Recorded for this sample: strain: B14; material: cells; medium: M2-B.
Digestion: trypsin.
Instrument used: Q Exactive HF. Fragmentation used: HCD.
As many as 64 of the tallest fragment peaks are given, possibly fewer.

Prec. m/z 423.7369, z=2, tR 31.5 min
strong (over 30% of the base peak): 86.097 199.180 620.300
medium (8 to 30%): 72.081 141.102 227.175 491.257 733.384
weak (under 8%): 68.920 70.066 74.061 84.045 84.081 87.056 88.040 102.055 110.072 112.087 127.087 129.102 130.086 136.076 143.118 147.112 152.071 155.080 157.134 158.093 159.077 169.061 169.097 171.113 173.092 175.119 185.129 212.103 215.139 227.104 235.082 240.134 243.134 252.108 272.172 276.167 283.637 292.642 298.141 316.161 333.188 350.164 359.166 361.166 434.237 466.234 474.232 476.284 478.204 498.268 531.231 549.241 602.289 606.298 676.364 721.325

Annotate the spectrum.
* 175.119 = y1
* 276.167 = y2
* 333.188 = y3
* 434.237 = y4
* 491.257 = y5
* 620.300 = y6
* 733.384 = y7
* 227.175 = b2
* 158.093 = y1-17
* 316.161 = y3-17
* 474.232 = y5-17
* 602.289 = y6-18
* 199.180 = a2
* 159.077 = int(GT)
* 215.139 = int(LE-28)
* 243.134 = int(LE)
* 74.061 = immonium T
* 84.045 = immonium E-18
* 86.097 = immonium L/I
* 102.055 = immonium E
* 112.087 = immonium R-17

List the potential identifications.
  LLEGTGTR: 0.99

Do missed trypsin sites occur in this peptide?
There are none.